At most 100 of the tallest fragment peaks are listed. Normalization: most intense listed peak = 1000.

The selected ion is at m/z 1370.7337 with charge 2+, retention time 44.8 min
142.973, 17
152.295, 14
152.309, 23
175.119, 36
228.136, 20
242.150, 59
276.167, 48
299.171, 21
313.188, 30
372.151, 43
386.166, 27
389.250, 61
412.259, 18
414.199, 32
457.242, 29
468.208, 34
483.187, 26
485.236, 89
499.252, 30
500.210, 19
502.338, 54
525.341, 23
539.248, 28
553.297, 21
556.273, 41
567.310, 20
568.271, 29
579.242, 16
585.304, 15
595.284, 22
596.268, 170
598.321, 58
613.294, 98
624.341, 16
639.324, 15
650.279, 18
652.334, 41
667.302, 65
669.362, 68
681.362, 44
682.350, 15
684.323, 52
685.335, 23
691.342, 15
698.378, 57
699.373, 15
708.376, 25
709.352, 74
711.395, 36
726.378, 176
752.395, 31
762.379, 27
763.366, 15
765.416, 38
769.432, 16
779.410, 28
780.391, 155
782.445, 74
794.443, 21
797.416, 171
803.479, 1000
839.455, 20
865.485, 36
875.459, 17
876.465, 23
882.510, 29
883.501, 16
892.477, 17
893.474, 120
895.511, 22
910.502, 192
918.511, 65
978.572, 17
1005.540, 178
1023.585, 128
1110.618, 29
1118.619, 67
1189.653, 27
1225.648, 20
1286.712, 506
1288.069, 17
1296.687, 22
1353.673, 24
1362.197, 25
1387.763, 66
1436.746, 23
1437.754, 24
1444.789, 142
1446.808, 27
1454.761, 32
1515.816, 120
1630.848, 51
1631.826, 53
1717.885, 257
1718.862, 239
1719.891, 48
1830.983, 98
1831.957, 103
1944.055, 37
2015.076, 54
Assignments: 175.119 -> y1+ +R | 276.167 -> y2+ +T | 389.250 -> y3+ +L | 502.338 -> y4+ +L | 803.479 -> y7+ +PGF | 918.511 -> y8+ +D | 1005.540 -> y9+ +S | 1118.619 -> y10+ +I | 1189.653 -> y11+ +A | 1286.712 -> y12+ +P | 1387.763 -> y13+ +T | 1444.789 -> y14+ +G | 1515.816 -> y15+ +A | 1630.848 -> y16+ +D | 1717.885 -> y17+ +S | 1830.983 -> y18+ +I | 1944.055 -> y19+ +L | 2015.076 -> y20+ +A | 242.150 -> b2+ +IQ | 313.188 -> b3+ +A | 499.252 -> b5+ +GE | 613.294 -> b6+ +N | 726.378 -> b7+ +I | 797.416 -> b8+ +A | 910.502 -> b9+ +L | 1023.585 -> b10+ +I | 1110.618 -> b11+ +S | 1225.648 -> b12+ +D | 1296.687 -> b13+ +A | 1454.761 -> b15+ +GT | 595.284 -> b6-H2O+ | 596.268 -> b6-NH3+ | 708.376 -> b7-H2O+ | 709.352 -> b7-NH3+ | 779.410 -> b8-H2O+ | 780.391 -> b8-NH3+ | 892.477 -> b9-H2O+ | 893.474 -> b9-NH3+ | 1436.746 -> b15-H2O+ | 585.304 -> a6+ | 882.510 -> a9+ | 1362.197 -> prec-NH3++ | 228.136 -> int. NI | 299.171 -> int. NIA | 372.151 -> int. AGEN | 386.166 -> int. QAGE | 412.259 -> int. NIAL | 414.199 -> int. GENI | 1437.754 -> b15-H2O+ isotope
Best hit: IQAGENIALISDAGTPAISDPGFLLTR
How sure: very high, 99%
Mods: none | Molecular formula: C121H198N32O40 | Mass error: +3.1 ppm | Backbone bonds with an ion: 22 of 26 | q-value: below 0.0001 | From protein: Ribosomal RNA small subunit methyltransferase I (rsmI, F0RG49) | Organism: Cellulophaga lytica | Precursor neutral mass: 2739.453 Da | Order not shown by the fragments: I1-Q2, G4-E5, P21-F23

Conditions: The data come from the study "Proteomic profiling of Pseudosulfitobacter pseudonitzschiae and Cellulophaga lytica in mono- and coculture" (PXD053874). The study covers Cellulophaga lytica and Pseudosulfitobacter pseudonitzschiae. Peptides were produced with trypsin as the protease. Mass spectrometer Orbitrap Exploris 480, fragmentation HCD.